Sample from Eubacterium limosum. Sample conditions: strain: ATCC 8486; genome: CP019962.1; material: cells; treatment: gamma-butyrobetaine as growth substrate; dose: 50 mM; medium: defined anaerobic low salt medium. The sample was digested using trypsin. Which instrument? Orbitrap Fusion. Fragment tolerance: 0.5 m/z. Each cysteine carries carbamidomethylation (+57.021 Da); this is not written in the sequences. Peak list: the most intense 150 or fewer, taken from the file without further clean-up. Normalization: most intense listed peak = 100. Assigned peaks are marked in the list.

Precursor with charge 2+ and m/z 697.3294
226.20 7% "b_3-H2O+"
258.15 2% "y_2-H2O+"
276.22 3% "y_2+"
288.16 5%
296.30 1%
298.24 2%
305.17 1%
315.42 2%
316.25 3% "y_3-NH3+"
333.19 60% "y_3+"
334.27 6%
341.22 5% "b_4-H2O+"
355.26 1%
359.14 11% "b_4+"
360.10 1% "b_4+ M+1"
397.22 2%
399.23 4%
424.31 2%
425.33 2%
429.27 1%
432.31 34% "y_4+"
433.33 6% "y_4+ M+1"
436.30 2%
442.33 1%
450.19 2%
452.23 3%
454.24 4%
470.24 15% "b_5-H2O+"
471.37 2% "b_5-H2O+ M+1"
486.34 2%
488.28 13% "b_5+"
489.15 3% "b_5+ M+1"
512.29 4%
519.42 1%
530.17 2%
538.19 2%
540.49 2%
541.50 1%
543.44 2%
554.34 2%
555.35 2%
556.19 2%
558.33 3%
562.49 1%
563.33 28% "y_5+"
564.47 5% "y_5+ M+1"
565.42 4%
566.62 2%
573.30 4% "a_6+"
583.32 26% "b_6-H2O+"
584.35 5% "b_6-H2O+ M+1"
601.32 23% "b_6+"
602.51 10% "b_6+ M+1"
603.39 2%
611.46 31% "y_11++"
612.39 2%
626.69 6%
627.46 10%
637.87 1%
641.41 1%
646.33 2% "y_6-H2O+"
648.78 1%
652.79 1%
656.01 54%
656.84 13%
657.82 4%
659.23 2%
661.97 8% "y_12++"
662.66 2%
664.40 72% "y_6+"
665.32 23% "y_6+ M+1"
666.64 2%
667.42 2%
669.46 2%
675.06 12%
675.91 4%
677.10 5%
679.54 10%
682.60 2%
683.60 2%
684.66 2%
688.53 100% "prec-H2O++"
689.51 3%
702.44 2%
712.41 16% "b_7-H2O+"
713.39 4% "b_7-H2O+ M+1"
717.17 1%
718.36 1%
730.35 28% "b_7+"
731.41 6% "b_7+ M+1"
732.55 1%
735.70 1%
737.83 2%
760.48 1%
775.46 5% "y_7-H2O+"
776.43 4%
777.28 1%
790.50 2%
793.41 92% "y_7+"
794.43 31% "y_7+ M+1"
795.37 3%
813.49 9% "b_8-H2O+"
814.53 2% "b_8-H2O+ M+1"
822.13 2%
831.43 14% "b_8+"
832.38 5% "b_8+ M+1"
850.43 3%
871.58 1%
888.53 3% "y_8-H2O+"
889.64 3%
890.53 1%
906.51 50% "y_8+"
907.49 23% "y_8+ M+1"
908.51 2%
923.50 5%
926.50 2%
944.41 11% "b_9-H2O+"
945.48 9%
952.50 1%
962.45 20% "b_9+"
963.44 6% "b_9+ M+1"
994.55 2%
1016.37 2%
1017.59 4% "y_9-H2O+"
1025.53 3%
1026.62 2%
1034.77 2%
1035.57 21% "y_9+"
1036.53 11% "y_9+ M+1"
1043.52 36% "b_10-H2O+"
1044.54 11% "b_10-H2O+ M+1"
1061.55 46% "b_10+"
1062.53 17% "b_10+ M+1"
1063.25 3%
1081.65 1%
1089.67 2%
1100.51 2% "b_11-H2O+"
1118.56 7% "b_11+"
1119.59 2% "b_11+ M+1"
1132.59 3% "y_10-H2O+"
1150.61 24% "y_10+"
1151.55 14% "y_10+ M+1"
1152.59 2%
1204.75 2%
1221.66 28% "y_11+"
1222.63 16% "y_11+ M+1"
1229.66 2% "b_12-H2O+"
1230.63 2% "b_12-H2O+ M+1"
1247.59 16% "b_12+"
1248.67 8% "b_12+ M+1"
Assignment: ATADELETMVGEK
Confidence: very high, 99%
Alternatives: n/a
Mods: none | Elemental formula: C57H96N14O24S | Calculated monoisotopic mass: 1392.6443 Da | Matched intensity: 79% | Observed mass: 1392.644 Da